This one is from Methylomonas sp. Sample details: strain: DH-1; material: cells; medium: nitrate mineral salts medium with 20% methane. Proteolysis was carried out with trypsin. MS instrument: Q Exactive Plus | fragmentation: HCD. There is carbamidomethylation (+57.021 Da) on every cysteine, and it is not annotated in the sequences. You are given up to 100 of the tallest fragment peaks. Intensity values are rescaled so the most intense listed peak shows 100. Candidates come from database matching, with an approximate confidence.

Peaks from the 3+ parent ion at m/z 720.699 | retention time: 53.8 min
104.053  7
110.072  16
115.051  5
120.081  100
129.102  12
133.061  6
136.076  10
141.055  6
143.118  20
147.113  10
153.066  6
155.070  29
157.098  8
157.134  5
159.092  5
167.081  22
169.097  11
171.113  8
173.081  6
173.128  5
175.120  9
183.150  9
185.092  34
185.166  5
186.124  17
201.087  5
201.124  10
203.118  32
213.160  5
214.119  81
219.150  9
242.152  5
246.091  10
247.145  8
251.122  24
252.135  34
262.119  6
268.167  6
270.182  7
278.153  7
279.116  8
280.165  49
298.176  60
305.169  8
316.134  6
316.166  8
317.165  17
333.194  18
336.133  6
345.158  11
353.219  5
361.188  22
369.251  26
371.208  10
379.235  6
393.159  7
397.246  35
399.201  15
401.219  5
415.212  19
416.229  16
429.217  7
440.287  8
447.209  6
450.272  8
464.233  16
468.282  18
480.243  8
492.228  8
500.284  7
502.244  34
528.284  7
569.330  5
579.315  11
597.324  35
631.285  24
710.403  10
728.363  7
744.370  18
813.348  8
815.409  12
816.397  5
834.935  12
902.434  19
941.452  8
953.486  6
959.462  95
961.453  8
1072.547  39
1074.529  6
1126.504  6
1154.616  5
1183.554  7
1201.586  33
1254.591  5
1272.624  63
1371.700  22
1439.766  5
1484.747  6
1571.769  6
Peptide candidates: {"GGVFMPSLVAEIGSAIESHMK": "secure, 99%"}
PTMs: none; Elemental formula: C95H154N24O29S2; Theoretical neutral mass: 2159.0755 Da; Share of listed intensity explained: 70%; Backbone bonds with an ion: 17 of 20; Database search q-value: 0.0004; Observed mass: 2159.075 Da; Residues whose order the peaks leave open: P6-L8
Identified fragments:
* 120.081 = Imm-F
* 959.462 = y9
* 214.119 = b3
* 1272.624 = y12
* 298.176 = PSL internal
* 280.165 = PSL-H2O internal
* 1072.547 = y10
* 597.324 = PSLVAE internal
* 397.246 = PSLV internal
* 502.244 = y4
* 185.092 = PS internal
* 1201.586 = y11
* 631.285 = y5
* 251.122 = FM-CO internal
* 361.188 = b4
* 1371.700 = y13
* 167.081 = PS-H2O internal
* 143.118 = VA-CO internal
* 415.212 = y3
* 902.434 = y8
* 333.194 = a4
* 468.282 = PSLVA internal
* 744.370 = y6
* 186.124 = a3
* 464.233 = a5
* 110.072 = Imm-H
* 399.201 = y7-H2O++
* 834.935 = y16++
* 815.409 = y7
* 129.102 = y1-H2O
* 201.124 = SL internal
* 147.113 = y1
* 219.150 = VF-CO internal
* 279.116 = FM internal
* 941.452 = y9-H2O
* 492.228 = b5
* 171.113 = VA internal
* 157.098 = GV internal
* 247.145 = VF internal
* 278.153 = y2
* 429.217 = MPSL internal
* 104.053 = Imm-M
* 316.134 = MPS internal
* 201.087 = AE internal
* 213.160 = LV internal
* 173.128 = SL-CO internal
* 115.051 = b2
* 185.166 = LV-CO internal